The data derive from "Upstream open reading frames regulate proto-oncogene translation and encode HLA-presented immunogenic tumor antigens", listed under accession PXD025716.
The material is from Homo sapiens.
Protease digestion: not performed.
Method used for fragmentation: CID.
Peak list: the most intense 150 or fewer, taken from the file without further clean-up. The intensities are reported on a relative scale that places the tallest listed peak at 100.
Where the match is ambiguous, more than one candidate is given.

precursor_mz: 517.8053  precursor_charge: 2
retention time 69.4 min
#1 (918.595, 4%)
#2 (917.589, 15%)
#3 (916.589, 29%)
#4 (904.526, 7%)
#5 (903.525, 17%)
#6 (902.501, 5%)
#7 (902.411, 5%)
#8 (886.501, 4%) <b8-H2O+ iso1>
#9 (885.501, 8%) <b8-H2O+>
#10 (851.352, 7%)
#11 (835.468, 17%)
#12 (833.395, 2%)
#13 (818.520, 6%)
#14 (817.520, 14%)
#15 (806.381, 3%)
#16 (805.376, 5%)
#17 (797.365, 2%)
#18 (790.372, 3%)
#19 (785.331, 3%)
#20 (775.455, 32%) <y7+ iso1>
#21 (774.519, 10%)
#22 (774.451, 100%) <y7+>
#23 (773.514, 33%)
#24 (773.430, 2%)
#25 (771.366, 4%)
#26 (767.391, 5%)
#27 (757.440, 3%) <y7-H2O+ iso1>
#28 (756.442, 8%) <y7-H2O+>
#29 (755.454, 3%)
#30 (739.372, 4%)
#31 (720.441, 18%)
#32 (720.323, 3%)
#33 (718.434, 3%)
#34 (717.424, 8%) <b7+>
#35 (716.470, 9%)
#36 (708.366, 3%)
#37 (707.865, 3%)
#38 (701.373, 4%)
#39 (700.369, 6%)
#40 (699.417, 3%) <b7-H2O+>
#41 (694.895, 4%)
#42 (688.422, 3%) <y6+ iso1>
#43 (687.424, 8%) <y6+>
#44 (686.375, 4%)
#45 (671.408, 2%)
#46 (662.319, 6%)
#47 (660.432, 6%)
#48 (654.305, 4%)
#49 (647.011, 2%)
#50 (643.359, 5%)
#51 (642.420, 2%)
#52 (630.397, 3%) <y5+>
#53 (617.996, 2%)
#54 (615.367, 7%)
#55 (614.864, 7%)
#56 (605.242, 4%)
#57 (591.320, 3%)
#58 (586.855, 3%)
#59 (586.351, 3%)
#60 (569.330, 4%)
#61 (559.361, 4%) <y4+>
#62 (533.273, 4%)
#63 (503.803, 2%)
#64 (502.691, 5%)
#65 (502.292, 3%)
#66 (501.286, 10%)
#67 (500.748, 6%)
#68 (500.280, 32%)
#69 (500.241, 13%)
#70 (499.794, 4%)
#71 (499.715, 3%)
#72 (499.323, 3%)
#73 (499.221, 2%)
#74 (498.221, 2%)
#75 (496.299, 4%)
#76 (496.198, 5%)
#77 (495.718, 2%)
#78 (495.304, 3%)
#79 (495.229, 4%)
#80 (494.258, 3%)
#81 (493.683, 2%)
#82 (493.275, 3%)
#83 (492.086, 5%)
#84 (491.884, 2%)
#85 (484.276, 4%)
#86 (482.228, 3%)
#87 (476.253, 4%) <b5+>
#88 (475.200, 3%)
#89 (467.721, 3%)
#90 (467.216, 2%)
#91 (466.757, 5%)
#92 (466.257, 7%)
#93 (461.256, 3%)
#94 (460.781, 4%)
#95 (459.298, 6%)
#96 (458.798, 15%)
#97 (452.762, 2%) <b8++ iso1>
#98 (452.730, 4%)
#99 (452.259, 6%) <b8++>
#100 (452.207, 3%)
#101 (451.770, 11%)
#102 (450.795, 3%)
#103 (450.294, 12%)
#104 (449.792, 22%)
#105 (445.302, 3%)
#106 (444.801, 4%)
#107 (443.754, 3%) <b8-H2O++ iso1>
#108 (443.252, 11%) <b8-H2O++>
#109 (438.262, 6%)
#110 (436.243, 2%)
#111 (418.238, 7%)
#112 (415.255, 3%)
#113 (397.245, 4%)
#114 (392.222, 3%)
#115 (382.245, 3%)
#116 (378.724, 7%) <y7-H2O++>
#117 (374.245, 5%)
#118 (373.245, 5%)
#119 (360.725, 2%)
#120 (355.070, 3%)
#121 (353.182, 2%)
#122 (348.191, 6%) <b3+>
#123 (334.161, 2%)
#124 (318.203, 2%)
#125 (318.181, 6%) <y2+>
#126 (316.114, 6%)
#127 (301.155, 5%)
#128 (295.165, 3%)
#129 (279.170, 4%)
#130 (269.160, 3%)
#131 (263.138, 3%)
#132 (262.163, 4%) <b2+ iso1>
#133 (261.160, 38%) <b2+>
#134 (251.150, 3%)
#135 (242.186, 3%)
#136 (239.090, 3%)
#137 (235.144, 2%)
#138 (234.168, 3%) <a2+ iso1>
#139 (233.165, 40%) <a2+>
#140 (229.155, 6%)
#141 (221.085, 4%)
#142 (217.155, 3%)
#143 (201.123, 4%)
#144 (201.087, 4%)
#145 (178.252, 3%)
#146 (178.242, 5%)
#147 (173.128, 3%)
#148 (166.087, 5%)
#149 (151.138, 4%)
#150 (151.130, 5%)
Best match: FLSGAKIWL
Estimated confidence: secure, 99%
Modifications: none; Elemental formula: C52H79N11O11; Bonds covered: 6 of 8; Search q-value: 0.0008; Precursor neutral mass: 1033.596 Da